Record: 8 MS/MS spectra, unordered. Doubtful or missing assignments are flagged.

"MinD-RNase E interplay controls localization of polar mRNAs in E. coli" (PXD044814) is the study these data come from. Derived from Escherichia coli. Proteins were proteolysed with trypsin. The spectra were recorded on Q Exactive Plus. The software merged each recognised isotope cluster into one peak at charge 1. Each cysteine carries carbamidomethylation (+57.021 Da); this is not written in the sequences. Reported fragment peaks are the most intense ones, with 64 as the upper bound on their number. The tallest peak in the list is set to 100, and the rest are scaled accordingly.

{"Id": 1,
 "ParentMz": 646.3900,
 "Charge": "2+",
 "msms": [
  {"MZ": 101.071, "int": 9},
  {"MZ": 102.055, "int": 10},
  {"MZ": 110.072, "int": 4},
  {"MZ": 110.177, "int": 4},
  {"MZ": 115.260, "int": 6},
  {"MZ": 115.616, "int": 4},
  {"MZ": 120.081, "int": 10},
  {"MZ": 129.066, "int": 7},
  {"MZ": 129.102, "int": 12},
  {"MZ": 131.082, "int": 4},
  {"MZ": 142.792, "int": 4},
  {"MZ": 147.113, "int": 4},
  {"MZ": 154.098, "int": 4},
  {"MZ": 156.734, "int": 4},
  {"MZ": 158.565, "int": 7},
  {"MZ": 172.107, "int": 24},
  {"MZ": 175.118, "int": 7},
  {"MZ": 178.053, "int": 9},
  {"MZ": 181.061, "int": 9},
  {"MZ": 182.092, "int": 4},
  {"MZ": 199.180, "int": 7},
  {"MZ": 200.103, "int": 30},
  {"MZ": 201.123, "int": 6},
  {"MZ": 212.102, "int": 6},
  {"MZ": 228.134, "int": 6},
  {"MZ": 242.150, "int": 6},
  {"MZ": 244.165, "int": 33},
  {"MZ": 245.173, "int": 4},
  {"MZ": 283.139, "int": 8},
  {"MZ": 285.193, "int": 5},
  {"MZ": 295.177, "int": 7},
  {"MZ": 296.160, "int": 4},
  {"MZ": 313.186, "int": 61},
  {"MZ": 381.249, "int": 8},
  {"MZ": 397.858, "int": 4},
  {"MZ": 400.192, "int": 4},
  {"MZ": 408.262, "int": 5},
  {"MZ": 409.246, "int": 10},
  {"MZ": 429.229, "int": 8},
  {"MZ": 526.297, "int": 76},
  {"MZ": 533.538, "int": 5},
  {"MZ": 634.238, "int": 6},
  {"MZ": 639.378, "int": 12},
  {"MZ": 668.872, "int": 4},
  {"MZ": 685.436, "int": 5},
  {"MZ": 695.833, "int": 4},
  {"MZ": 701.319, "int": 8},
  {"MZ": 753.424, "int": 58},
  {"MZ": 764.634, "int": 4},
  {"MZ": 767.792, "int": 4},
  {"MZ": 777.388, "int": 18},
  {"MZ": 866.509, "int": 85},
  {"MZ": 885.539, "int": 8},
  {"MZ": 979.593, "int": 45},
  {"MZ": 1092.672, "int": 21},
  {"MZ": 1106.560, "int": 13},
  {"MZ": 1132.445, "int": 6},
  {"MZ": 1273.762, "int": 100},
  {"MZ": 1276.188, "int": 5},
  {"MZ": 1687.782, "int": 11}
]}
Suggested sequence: QALILNLPGQPK
Est. probability: 99%
Alternative assignments: none in contention
What each peak is: a1 (101.07), y1-H2O (129.10), y1 (147.11), a2 (172.11), b2-H2O (182.09), b2 (200.10), LN internal (228.13), y2 (244.17), PGQ internal (283.14), a3 (285.19), b3-H2O (295.18), b3-NH3 (296.16), b3 (313.19), b4-H2O (408.26), b4-NH3 (409.25), y5 (526.30), y6 (639.38), y7 (753.42), y8 (866.51), y9 (979.59), y10 (1092.67)

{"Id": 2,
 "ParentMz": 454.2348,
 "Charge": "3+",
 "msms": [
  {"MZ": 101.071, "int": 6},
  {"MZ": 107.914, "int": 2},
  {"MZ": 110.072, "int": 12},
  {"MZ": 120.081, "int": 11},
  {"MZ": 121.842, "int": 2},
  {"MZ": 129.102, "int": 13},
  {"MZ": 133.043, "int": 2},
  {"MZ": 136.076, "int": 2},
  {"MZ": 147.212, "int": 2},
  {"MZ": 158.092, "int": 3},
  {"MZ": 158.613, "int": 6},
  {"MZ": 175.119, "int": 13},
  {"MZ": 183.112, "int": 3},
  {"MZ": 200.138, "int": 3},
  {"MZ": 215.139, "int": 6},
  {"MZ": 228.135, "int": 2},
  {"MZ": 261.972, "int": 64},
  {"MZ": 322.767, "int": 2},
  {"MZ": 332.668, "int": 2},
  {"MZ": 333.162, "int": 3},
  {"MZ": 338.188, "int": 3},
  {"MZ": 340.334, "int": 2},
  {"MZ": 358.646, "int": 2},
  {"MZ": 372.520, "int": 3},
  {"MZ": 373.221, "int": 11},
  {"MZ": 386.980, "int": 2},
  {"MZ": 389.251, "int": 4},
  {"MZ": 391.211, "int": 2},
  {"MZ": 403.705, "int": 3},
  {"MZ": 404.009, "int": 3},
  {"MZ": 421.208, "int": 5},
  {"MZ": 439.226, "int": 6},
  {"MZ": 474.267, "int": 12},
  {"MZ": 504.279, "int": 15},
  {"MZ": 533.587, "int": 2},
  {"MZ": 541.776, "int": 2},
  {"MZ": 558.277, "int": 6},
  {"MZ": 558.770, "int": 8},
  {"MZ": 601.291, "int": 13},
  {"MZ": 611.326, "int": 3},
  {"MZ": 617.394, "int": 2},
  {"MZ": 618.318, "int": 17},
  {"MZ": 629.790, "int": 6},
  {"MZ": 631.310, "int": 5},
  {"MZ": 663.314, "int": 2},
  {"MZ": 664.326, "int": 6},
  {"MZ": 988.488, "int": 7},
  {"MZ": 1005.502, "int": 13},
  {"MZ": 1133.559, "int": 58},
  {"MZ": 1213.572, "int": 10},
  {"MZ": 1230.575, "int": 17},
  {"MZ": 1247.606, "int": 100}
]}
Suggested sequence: INQQAMAWSRR
Est. probability: 99%
Alternative assignments: none in contention
What each peak is: imm(Q) (101.07), y1-NH3 (158.09), y1 (175.12), a2 (200.14), b2 (228.14), y5²⁺ (338.19), y6²⁺ (403.71), y7²⁺ (439.23), y9-H2O²⁺ (558.28), y9-NH3²⁺ (558.77), y8 (1005.50), y9 (1133.56), y10-NH3 (1230.58), y10 (1247.61)

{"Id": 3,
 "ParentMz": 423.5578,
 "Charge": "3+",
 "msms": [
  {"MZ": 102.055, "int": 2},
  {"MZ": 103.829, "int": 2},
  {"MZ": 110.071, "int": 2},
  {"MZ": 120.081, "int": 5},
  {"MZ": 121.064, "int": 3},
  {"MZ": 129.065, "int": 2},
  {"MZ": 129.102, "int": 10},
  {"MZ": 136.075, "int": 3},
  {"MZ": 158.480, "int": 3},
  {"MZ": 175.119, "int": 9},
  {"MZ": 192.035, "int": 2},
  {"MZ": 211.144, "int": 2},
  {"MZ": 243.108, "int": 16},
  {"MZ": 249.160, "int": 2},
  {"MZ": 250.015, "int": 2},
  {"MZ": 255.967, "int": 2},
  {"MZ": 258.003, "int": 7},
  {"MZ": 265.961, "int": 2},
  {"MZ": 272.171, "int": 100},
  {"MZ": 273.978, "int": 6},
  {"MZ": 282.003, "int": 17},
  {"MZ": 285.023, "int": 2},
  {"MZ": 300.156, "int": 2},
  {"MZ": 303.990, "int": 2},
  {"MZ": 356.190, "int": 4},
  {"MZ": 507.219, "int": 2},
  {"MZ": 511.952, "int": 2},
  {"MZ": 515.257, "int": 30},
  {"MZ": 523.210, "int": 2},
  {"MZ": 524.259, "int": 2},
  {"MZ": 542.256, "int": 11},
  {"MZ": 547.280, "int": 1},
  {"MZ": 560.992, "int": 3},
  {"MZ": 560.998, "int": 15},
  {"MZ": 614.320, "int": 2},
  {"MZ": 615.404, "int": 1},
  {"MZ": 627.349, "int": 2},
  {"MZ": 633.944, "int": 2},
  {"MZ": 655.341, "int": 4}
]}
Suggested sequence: NQIADLVGADPR
Est. probability: 99%
Alternative assignments: none in contention
What each peak is: GA internal (129.07), y1 (175.12), b2 (243.11), y2 (272.17), IAD internal (300.16), b3 (356.19), y5 (515.26), b5 (542.26), y6 (614.32), a6 (627.35), b6 (655.34)

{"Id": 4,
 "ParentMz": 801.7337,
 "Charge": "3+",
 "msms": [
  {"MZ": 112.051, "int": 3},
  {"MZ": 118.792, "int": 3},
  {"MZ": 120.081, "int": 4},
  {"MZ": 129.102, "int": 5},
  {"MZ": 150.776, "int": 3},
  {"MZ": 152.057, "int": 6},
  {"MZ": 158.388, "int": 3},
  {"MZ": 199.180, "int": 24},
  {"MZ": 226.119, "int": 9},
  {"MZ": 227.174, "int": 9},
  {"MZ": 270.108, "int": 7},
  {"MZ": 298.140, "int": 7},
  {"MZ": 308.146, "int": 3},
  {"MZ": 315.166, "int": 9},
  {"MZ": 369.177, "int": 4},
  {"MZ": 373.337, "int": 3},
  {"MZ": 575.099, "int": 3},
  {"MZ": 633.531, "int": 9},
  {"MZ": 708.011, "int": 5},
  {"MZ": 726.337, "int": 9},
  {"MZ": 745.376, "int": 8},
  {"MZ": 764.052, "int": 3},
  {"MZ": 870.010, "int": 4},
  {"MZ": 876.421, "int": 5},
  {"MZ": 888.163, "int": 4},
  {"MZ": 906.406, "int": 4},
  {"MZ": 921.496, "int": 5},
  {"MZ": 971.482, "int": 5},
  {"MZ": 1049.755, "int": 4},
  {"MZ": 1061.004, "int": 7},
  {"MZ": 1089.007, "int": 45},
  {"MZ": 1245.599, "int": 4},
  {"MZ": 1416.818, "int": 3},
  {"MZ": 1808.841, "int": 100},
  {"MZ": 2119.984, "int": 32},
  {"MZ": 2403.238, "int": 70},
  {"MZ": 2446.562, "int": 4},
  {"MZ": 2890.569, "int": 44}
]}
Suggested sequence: LLGPDVGFDSINDRPMAEELSK
Est. probability: 60%
Alternative assignments: none in contention
What each peak is: imm(F) (120.08), y1-H2O (129.10), a2 (199.18), b2 (227.17), GPD internal (270.11), SIN internal (315.17), GPDV internal (369.18), y20³⁺ (726.34), y15²⁺ (876.42), y20²⁺ (1089.01), y16 (1808.84), y19 (2119.98)

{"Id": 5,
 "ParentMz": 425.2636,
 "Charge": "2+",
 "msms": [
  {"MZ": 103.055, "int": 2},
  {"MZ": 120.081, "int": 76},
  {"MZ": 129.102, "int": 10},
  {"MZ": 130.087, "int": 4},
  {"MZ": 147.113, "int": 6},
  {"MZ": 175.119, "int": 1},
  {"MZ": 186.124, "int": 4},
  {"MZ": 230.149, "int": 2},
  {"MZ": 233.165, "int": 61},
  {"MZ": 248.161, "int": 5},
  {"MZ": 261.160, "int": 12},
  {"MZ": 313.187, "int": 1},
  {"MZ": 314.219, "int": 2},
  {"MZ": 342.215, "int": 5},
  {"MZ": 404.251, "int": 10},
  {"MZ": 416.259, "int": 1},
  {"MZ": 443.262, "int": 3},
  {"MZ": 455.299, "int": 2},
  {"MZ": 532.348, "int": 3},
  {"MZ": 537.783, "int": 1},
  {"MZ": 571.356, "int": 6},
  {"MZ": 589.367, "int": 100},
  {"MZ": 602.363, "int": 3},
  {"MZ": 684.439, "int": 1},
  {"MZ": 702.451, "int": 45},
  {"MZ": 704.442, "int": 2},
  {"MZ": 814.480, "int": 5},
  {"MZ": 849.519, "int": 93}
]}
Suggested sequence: FLGKGVTK
Est. probability: 99%
Alternative assignments: none in contention
What each peak is: imm(F) (120.08), y1-H2O (129.10), y1-NH3 (130.09), y1 (147.11), GK internal (186.12), y2-H2O (230.15), a2 (233.17), y2 (248.16), b2 (261.16), GKGV internal (342.22), y4 (404.25), precursor-H2O²⁺ (416.26), y5 (532.35), y6-H2O (571.36), y6 (589.37), b6 (602.36), y7-H2O (684.44), y7 (702.45), precursor (849.52)

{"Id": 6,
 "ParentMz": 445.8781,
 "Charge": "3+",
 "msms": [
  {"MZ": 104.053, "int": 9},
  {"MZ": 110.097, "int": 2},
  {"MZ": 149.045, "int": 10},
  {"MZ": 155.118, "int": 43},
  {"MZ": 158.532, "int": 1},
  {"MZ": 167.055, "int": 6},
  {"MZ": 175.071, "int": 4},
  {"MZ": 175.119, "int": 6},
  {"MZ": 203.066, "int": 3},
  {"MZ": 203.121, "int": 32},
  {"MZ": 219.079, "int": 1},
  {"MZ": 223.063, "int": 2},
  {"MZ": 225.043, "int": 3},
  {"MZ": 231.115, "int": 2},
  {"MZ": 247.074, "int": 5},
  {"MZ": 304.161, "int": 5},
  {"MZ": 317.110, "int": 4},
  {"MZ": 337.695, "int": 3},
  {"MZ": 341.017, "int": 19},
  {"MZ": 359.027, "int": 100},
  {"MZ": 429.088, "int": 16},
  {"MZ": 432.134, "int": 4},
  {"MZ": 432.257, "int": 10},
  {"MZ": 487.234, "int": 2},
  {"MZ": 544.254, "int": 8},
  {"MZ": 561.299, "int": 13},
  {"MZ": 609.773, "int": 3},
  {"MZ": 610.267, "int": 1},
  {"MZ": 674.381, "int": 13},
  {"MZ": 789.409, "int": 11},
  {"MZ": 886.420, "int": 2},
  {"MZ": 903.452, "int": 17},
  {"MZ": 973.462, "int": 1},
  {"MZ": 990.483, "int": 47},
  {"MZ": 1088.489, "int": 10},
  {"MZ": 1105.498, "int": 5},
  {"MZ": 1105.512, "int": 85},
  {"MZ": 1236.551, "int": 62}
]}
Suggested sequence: VMDSNDLEKER
Est. probability: 99%
Alternative assignments: none in contention
What each peak is: imm(M) (104.05), DS-CO internal (175.07), y1 (175.12), DS internal (203.07), a2 (203.12), MD-CO internal (219.08), b2 (231.12), MD internal (247.07), y2 (304.16), DSN internal (317.11), y5²⁺ (337.70), DSND internal (432.13), y3 (432.26), y8-NH3²⁺ (487.23), y9-H2O²⁺ (544.25), y4 (561.30), y10-H2O²⁺ (609.77), y10-NH3²⁺ (610.27), y5 (674.38), y6 (789.41), y7-NH3 (886.42), y7 (903.45), y8-NH3 (973.46), y8 (990.48), y9-NH3 (1088.49), y9 (1105.51), y10 (1236.55)

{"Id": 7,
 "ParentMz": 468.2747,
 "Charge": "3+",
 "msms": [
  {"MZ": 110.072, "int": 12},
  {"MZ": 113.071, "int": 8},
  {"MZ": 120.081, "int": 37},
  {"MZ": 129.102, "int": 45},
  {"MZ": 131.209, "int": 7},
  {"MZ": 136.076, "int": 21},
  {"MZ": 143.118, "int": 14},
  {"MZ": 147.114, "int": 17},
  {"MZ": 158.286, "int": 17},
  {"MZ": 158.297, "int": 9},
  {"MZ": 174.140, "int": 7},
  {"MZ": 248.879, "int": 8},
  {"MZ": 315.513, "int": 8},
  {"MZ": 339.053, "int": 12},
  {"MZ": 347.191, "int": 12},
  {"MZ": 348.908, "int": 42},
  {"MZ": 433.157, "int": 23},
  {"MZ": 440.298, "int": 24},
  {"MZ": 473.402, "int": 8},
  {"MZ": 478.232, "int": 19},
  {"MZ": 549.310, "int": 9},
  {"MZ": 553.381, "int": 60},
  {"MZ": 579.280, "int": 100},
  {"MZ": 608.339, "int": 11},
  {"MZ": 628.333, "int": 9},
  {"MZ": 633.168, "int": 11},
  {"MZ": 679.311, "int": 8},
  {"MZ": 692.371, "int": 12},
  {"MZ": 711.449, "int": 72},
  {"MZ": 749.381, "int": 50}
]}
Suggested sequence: LRVALTGLTMAEK
Est. probability: 99%
Alternative assignments: none in contention
What each peak is: y1-H2O (129.10), y1 (147.11), y3 (347.19), b4 (440.30), y4 (478.23), b5 (553.38), y5 (579.28), y6 (692.37), b7 (711.45), y7 (749.38)

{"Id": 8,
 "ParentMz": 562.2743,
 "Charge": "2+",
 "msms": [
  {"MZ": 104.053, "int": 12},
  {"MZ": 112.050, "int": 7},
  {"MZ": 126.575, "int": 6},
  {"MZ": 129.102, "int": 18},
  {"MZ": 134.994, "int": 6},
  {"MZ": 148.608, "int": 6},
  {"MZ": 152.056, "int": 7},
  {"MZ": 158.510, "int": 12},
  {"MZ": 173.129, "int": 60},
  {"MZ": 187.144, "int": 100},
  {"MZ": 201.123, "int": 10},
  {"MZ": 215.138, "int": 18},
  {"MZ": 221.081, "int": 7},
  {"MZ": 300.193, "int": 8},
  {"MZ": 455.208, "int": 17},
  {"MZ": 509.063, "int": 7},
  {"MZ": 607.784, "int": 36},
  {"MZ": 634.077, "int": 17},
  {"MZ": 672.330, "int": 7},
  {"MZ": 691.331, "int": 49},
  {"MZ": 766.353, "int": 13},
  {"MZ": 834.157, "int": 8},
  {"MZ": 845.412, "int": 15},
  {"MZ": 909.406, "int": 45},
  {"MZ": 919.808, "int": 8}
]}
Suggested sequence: TIAM(ox)GSSDGLR
Est. probability: 60%
Alternative assignments: none in contention
What each peak is: imm(M) (104.05), a2 (187.14), b2 (215.14), y9²⁺ (455.21), y7 (691.33), y9-CH4SO (845.41), y9 (909.41)